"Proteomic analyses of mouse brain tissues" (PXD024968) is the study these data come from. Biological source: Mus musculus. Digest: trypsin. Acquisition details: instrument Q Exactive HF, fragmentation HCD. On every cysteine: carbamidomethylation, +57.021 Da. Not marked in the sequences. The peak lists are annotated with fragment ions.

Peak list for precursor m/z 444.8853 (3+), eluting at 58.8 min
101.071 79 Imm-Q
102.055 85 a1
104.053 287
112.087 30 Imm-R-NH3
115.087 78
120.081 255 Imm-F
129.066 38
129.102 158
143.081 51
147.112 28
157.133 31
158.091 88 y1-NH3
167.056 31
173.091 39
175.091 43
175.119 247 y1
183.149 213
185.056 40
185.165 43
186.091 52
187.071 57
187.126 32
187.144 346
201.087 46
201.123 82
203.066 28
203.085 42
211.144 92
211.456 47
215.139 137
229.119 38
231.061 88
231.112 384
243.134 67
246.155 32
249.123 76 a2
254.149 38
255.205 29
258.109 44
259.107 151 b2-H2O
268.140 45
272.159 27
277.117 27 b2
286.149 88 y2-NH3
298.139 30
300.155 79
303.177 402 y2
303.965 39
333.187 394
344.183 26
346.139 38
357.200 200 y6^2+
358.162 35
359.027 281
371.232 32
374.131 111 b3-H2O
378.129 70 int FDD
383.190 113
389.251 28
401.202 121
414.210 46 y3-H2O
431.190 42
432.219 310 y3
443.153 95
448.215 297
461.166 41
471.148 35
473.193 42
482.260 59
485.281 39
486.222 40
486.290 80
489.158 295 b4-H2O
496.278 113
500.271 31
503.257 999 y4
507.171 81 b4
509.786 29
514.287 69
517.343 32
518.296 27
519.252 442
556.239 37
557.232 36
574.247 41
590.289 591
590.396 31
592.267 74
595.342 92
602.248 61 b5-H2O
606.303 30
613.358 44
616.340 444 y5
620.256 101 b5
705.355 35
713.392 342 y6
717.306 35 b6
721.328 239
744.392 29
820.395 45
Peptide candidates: {"EFDDLPLAEQR": "very high"}
PTMs: none
Mass error: -1.3 ppm
Share of listed intensity explained: 40%
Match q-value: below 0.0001
Protein: Sarcoplasmic/endoplasmic reticulum calcium ATPase 1 (Atp2a1, Q8R429)
Location: 657-667
Looks chimeric with: TIEGIVMAADSAR [z=3] - b2 = 215.139, y2 = 246.155, y3 = 333.187, b3 = 344.183, b4 = 401.202, y4 = 448.215, b5 = 514.287, y5 = 519.252, y6 = 590.289, b6 = 613.358, y7 = 721.328, b7 = 744.392, y8 = 820.395